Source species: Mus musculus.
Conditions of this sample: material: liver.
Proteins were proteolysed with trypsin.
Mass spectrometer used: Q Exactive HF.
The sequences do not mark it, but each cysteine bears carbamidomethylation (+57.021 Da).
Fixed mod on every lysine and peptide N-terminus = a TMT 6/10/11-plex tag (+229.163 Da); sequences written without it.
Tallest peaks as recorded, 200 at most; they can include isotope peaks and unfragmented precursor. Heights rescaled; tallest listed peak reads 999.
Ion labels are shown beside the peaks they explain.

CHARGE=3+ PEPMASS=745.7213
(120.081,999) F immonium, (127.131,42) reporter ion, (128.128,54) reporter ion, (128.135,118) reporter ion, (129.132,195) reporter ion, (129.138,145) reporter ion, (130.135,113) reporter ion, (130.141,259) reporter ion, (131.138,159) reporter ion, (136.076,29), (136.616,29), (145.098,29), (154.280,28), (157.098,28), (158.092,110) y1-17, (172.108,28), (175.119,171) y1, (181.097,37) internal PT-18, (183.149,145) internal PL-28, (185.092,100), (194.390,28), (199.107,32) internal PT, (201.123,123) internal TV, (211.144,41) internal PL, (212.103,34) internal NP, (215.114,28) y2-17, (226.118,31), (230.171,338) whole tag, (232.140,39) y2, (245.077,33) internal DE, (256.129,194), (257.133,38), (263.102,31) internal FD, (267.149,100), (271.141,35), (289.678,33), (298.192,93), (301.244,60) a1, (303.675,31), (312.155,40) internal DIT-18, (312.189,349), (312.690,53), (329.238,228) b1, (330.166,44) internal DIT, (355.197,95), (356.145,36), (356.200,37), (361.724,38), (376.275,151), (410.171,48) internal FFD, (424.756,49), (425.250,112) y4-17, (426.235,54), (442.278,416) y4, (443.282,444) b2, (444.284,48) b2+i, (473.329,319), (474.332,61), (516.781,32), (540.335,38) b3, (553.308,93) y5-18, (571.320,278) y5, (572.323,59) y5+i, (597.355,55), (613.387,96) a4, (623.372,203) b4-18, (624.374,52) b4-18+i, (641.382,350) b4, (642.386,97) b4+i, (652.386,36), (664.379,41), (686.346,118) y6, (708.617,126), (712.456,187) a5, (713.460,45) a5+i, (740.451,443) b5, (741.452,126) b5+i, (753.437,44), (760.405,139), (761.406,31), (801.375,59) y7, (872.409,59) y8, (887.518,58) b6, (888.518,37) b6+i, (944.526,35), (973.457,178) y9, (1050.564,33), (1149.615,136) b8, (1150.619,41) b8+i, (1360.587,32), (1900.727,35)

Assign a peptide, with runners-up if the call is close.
{"VNPTVFFDITADDEPLGR": "99%"}

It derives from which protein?
Peptidyl-prolyl cis-trans isomerase A (Ppia, P17742), residues 2 to 19.

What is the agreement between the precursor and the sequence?
theoretical_mz=745.7213; error=-0.1 ppm.

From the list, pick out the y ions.
y1, y2, y4, y5, y6, y7, y8 and y9.

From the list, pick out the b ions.
b1, b2, b3, b4, b5, b6 and b8.